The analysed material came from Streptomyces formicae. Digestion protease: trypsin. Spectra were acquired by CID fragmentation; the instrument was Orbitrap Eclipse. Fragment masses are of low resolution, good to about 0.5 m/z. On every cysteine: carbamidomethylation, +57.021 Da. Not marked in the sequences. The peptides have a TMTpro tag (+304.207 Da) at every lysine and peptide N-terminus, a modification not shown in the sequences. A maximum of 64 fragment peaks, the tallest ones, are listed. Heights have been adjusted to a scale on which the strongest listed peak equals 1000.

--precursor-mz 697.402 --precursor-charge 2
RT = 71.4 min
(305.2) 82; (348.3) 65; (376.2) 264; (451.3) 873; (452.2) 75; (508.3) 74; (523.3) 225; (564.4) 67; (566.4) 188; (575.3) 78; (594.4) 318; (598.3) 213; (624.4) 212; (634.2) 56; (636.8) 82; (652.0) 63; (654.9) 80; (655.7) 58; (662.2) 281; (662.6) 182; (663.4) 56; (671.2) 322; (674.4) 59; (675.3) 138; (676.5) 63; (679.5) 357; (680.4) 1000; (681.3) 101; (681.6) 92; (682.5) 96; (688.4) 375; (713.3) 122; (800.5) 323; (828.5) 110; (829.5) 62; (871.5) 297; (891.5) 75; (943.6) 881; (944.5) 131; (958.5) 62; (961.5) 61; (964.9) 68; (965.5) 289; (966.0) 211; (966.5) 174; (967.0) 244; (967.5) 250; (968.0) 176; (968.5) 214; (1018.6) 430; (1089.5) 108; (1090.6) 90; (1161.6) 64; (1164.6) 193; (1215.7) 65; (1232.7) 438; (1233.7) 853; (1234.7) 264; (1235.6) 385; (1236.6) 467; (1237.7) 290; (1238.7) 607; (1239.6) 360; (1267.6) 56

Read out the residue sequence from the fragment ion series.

The precursor's neutral mass is 1392.789 Da, given m/z 697.402 and charge 2+.

y-ion ladder, read starting at the C-terminus, from H2O plus a proton (19.018):
y1 451.3: +432.3 = K(+304.21)
y3 713.3: +262.0 = tentatively D + F, or D + M(+15.99), or M + M, or V + Y, order unknown
y4 800.5: +87.2 = S
y5 871.5: +71.0 = A
y6 1018.6: +147.1 = F
Going from the last y ion to the whole peptide (MH+): 375.2 = A with the terminal +304.21

b series, N-terminal residue first, counted from a proton (1.007):
b1 376.2: +375.2 = A with the terminal +304.21
b2 523.3: +147.1 = F
b3 594.4: +71.1 = A
b5 828.5: +234.1 = tentatively A + Y, or F + S, or H + P, or M(+15.99) + S, order unknown
b6 943.6: +115.1 = D
From: last b ion; to: whole peptide (MH+ - H2O); difference: 432.2 = K(+304.21)

Across the two ladders, b 828.5 to the complement of y 713.3: 147.0 = F

Peptide matched to the spectrum: AFASFDK, computed mass 1392.790 Da.

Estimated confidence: 99%
Fragment ions:
a1	348.3
b1	376.2
y1	451.3
y1 M+1	452.2
b2	523.3
y2 or a3	566.4
b3	594.4
precursor-H2O++	688.4
y3	713.3
y4	800.5
b5	828.5
b5 M+1	829.5
y5	871.5
b6	943.6
b6 M+1	944.5
y6	1018.6